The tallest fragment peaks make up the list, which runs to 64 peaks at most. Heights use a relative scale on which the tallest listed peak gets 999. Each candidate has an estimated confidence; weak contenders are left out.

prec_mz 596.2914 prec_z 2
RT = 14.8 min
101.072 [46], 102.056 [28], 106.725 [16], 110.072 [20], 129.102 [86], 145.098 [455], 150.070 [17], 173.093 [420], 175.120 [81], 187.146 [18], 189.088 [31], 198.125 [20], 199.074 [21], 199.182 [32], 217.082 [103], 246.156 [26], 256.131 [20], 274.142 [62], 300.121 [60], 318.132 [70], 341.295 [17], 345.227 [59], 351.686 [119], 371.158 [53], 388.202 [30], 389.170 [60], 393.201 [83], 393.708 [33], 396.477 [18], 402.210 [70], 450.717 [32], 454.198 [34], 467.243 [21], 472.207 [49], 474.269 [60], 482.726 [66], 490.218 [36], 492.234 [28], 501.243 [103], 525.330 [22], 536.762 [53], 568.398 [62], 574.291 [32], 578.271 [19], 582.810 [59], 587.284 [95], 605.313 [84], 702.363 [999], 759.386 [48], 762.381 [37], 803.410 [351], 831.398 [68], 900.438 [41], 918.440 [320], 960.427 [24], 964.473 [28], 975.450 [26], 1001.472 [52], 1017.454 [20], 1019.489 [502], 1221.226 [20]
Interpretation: TATDTPMEVAR - confident, 99%
Elemental formula: C48H82N14O19S; Calculated mass: 1190.5601 Da; Error: +6.8 ppm; Explained intensity: 83%; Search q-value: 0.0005; Measured neutral mass: 1190.568 Da
Fragment matches: y1 +R 175.12, y2 +A 246.16, y3 +V 345.23, y4 +E 474.27, y5 +M 605.31, y6 +P 702.36, y6 2+ 351.69, y7 +T 803.41, y7 2+ 402.21, y8 +D 918.44, y9 +T 1019.49, b2 +TA 173.09, b3 +T 274.14, b4 +D 389.17, b5 +T 490.22, b10 1017.45, y7-H2O 2+ 393.20, y8-H2O 900.44, y8-H2O 2+ 450.72, y9-H2O 1001.47, y9-H2O 2+ 501.24, y10-H2O 2+ 536.76, b3-H2O 256.13, b4-H2O 371.16, b5-H2O 472.21, a2 145.10, parent-H2O 2+ 587.28, int TD-CO 189.09, int TD-H2O 199.07, int TD 217.08, int TDT-H2O 300.12, int TDT 318.13, immonium E 102.06

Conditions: Sample: Desulfofundulus sp. TPOSR. Recorded for this sample: strain: TPOSR (DSM 110707); genome: GCF_011393055.1; material: cells; treatment: methanol (20 mM) as electron donor; time: mid-exponential phase. The proteins were cleaved with trypsin. Instrument: Orbitrap Exploris 480, HCD.